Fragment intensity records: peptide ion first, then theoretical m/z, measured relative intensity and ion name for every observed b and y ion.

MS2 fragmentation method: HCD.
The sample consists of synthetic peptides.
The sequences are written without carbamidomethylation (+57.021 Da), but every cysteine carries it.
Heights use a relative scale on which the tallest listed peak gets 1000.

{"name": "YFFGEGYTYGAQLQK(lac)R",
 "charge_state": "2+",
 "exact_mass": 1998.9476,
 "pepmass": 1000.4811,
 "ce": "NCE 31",
 "ions": [[175.12, 1000, "y1"], [311.14, 606, "b2"], [375.24, 315, "y2"], [458.21, 75, "b3"], [503.29, 375, "y3"], [515.23, 17, "b4"], [518.28, 70, "y8 2+"], [616.38, 54, "y4"], [815.47, 139, "y6"], [864.36, 99, "b7"], [872.49, 546, "y7"], [918.95, 12, "y15 2+"], [965.40, 46, "b8"], [1035.56, 362, "y8"], [1136.61, 378, "y9"], [1299.67, 95, "y10"], [1356.69, 274, "y11"], [1485.73, 69, "y12"], [1689.82, 23, "y14"]]}

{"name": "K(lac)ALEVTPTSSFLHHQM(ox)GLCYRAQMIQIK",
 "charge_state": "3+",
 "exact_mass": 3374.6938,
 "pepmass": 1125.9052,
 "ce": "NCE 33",
 "ions": [[147.11, 248, "y1"], [260.20, 228, "y2"], [272.16, 153, "b2"], [385.24, 128, "b3"], [500.27, 1000, "b9 2+"], [514.29, 498, "b4"], [613.36, 393, "b5"], [714.40, 190, "b6"], [1480.78, 589, "y12"]]}

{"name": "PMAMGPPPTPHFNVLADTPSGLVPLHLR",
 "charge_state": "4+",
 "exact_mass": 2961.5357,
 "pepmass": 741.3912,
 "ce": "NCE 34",
 "ions": [[175.12, 115, "y1"], [213.13, 23, "y3 2+"], [229.10, 158, "b2"], [288.20, 62, "y2"], [300.14, 238, "b3"], [318.20, 168, "y5 2+"], [367.74, 15, "y6 2+"], [425.26, 81, "y3"], [431.18, 40, "b4"], [488.20, 67, "b5"], [538.35, 49, "y4"], [544.83, 65, "y10 2+"], [585.25, 33, "b6"], [635.40, 1000, "y5"], [688.32, 52, "b13 2+"], [734.47, 195, "y6"], [737.85, 116, "b14 2+"], [794.39, 54, "b15 2+"], [829.91, 51, "b16 2+"], [847.55, 50, "y7"], [880.41, 30, "b9"], [887.43, 97, "b17 2+"], [904.57, 137, "y8"], [937.95, 37, "b18 2+"], [991.60, 173, "y9"], [1088.66, 265, "y10"], [1304.73, 29, "y12"], [1375.77, 25, "y13"]]}

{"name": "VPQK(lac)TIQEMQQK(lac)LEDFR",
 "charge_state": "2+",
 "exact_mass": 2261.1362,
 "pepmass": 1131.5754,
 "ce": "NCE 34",
 "ions": [[175.12, 208, "y1"], [197.13, 113, "b2"], [322.19, 1000, "y2"], [325.19, 104, "b3"], [437.21, 140, "y3"], [525.30, 204, "b4"], [566.26, 132, "y4"], [626.35, 136, "b5"], [679.34, 157, "y5"], [739.43, 59, "b6"], [867.49, 40, "b7"], [879.46, 186, "y6"], [996.54, 38, "b8"], [1007.52, 132, "y7"], [1082.04, 33, "y16 2+"], [1135.57, 157, "y8"], [1266.61, 273, "y9"], [1395.66, 303, "y10"], [1523.72, 408, "y11"], [1636.80, 241, "y12"], [1737.85, 247, "y13"], [1937.96, 84, "y14"]]}

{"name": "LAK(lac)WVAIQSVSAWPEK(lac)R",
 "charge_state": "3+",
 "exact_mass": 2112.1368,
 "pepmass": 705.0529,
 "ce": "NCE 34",
 "ions": [[175.12, 180, "y1"], [185.13, 61, "b2"], [301.17, 134, "y4 2+"], [371.22, 25, "b6 2+"], [375.24, 241, "y2"], [385.24, 229, "b3"], [394.21, 35, "y5 2+"], [427.76, 42, "b7 2+"], [473.24, 14, "y7 2+"], [491.79, 22, "b8 2+"], [504.28, 68, "y3"], [535.31, 12, "b9 2+"], [566.29, 14, "y9 2+"], [571.32, 107, "b4"], [601.33, 1000, "y4"], [628.36, 80, "b11 2+"], [670.39, 217, "b5"], [741.43, 479, "b6"], [787.41, 471, "y5"], [854.51, 170, "b7"], [858.45, 232, "y6"], [869.96, 28, "b15 2+"], [945.48, 778, "y7"], [982.57, 45, "b8"], [1044.55, 103, "y8"], [1131.58, 237, "y9"], [1259.64, 55, "y10"]]}

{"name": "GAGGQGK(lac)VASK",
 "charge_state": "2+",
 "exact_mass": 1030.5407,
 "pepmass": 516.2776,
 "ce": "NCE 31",
 "ions": [[129.07, 524, "b2"], [147.11, 291, "y1"], [186.09, 228, "b3"], [234.14, 347, "y2"], [243.11, 185, "b4"], [302.69, 6, "y5 2+"], [305.18, 452, "y3"], [395.23, 130, "y7 2+"], [404.25, 324, "y4"], [423.74, 23, "y8 2+"], [428.19, 8, "b6"], [452.25, 174, "y9 2+"], [487.77, 12, "y10 2+"], [604.37, 133, "y5"], [628.30, 24, "b7"], [661.39, 1000, "y6"], [727.37, 31, "b8"], [789.45, 133, "y7"], [798.41, 6, "b9"], [846.47, 138, "y8"], [885.44, 105, "b10"], [903.49, 401, "y9"]]}